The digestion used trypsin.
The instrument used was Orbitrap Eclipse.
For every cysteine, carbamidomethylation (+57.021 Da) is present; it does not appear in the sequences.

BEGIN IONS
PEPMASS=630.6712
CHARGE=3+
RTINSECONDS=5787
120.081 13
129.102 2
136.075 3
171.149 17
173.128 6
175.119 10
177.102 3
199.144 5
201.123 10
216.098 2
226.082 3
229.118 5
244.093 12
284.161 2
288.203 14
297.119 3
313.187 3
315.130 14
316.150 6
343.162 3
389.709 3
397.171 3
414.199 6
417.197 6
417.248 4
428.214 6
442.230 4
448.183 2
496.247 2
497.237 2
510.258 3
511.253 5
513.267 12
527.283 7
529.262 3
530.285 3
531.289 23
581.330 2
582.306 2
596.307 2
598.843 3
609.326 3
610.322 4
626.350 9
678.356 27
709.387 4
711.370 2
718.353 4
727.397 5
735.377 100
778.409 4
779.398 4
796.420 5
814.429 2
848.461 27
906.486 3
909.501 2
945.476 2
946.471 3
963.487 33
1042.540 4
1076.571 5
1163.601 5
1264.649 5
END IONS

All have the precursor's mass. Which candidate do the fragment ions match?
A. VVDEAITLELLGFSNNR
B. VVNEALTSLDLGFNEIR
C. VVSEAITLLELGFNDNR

B
The matched b and y ions number 2 for A, 20 for B and 2 for C.

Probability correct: 0.99
Fragment assignments: 175.119 y1, 288.203 y2, 417.248 y3, 531.289 y4, 678.356 y5, 735.377 y6, 848.461 y7, 963.487 y8, 1076.571 y9, 1163.601 y10, 582.306 y10(2+), 1264.649 y11, 199.144 b2, 313.187 b3, 442.230 b4, 513.267 b5, 626.350 b6, 727.397 b7, 814.429 b8, 1042.540 b10, 718.353 y6-17, 945.476 y8-18, 946.471 y8-17, 609.326 b6-17, 709.387 b7-18, 796.420 b8-18, 909.501 b9-18, 171.149 a2, 173.128 internal SL-28, 201.123 internal SL, 216.098 internal NE-28, 226.082 internal NE-18, 229.118 internal LD, 244.093 internal NE, 297.119 internal NEA-18, 315.130 internal NEA, 316.150 internal SLD, 343.162 internal VNE, 414.199 internal VNEA, 417.197 internal TSLD, 428.214 internal NEAL, 448.183 internal GFNE, 120.081 imm F